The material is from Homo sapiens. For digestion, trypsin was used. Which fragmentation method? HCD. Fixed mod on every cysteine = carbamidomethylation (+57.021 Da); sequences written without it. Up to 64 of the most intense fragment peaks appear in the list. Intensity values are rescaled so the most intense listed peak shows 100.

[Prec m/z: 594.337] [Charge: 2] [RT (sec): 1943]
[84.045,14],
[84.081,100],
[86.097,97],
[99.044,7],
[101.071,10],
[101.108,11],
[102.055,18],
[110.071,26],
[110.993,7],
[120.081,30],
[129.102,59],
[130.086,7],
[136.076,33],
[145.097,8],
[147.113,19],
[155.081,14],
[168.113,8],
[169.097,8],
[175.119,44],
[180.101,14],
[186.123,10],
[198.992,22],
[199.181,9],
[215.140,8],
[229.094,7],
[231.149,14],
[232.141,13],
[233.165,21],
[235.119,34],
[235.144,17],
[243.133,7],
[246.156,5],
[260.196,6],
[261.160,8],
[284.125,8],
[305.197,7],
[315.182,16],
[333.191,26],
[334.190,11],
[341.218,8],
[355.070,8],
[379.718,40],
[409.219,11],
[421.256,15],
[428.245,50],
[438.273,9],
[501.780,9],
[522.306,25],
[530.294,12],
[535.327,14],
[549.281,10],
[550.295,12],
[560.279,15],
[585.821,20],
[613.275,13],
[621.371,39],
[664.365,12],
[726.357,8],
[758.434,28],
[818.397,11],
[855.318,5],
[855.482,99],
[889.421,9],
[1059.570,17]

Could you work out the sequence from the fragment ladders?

The precursor has m/z 594.337 and charge 2+, which gives a neutral mass of 1186.659 Da.

Starting from water plus a proton (19.018), the y series reads from the C-terminus:
y1 175.119: +156.101 = R
y2 246.156: +71.037 = A
y3 409.219: +163.063 = Y
y4 522.306: +113.087 = L/I
y5 621.371: +99.065 = V
y6 758.434: +137.063 = H
y7 855.482: +97.048 = P
y9 1059.570: +204.088 = tentatively F + G, order unknown
Difference between MH+ and the last y ion: 128.10 = K

b series | from N-terminus | start H+ (1.007):
b2 186.123: +185.116 = tentatively G + K, order unknown
b3 333.191: +147.068 = F

From b 186.123, y 1059.570 and the neutral mass: 57.02 = G

The matching peptide is KGFPHVIYAR; 1186.661 Da is its calculated mass. Telling L from I takes more than these masses.

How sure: 99%
Interpreted peaks:
- 84.081: imm K-NH3
- 86.097: imm L/I
- 101.108: a1
- 110.071: imm H
- 120.081: imm F
- 136.076: imm Y
- 168.113: b2-H2O
- 169.097: b2-NH3
- 175.119: y1
- 186.123: b2
- 235.119: internal-PH
- 246.156: y2
- 305.197: a3
- 315.182: b3-H2O
- 333.191: b3
- 334.190: internal-PHV
- 379.718: y6^2+
- 409.219: y3
- 428.245: y7^2+
- 501.780: y8^2+
- 522.306: y4
- 530.294: y9^2+
- 585.821: precursor-NH3^2+
- 621.371: y5
- 758.434: y6
- 855.482: y7
- 1059.570: y9